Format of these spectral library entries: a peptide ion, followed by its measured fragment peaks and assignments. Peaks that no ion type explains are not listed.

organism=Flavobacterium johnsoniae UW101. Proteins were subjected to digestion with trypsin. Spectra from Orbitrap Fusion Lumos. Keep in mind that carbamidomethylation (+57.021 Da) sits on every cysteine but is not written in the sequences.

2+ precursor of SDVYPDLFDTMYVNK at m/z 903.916
147.112 [12] "y1"
203.066 [44] "b2"
213.087 [41] "internal PD"
261.156 [38] "y2"
274.140 [9] "a3"
302.135 [100] "b3"
326.172 [29] "internal PDL"
360.224 [17] "y3"
376.149 [16] "internal YPD"
511.187 [9] "internal DTMY"
523.288 [22] "y4"
588.267 [26] "internal PDLFD"
654.325 [13] "y5"
689.315 [15] "internal PDLFDT"
755.378 [24] "y6"
870.407 [22] "y7"
1017.473 [39] "y8"
1130.557 [17] "y9"
1342.637 [68] "y11"
Confidence in the match: secure, 99%

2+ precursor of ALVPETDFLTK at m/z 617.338
120.080 [4] "F immonium"
147.112 [8] "y1"
157.133 [47] "a2"
185.128 [100] "b2"
199.107 [14] "internal PE-CO"
227.102 [10] "internal PE"
248.160 [9] "y2"
284.197 [7] "b3"
328.150 [9] "internal PET"
443.177 [15] "internal PETD"
475.745 [54] "y8 2+"
508.311 [11] "y4"
590.246 [11] "internal PETDF"
703.330 [8] "internal PETDFL"
724.386 [33] "y6"
853.429 [23] "y7"
932.476 [10] "y8-H2O"
950.482 [99] "y8"
1049.544 [7] "y9"
Confidence in the match: secure, 99%

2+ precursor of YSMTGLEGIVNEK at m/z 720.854
129.102 [30] "y1-H2O"
136.075 [89] "Y immonium"
147.112 [24] "y1"
223.107 [42] "a2"
233.092 [26] "b2-H2O"
251.102 [49] "b2"
390.198 [49] "y3"
489.266 [36] "y4"
659.371 [70] "y6"
788.412 [51] "y7"
958.520 [81] "y9"
1059.564 [100] "y10"
1190.607 [24] "y11"
1277.626 [26] "y12"
Confidence in the match: secure, 99%

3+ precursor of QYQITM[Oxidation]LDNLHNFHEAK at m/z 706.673
218.149 [51] "y2"
249.091 [17] "internal TM[Oxidation]"
264.134 [44] "a2"
274.119 [44] "b2-H2O"
275.103 [38] "b2-NH3"
292.128 [25] "b2"
329.183 [18] "y3-H2O"
402.177 [25] "b3-H2O"
403.162 [100] "b3-NH3"
420.190 [22] "b3"
441.715 [23] "y7 2+"
484.252 [27] "y4"
612.791 [19] "y10 2+"
631.322 [22] "y5"
701.006 [30] "p-NH3 3+"
742.847 [19] "y12 2+"
745.364 [66] "y6"
761.375 [34] "y13-CH4SO 2+"
761.878 [39] "y13-CH4SO 2+ isotope"
793.377 [37] "y13 2+"
793.878 [45] "y13 2+ isotope"
849.916 [26] "y14 2+"
882.423 [50] "y7"
1109.550 [30] "y9"
Confidence in the match: secure, 99%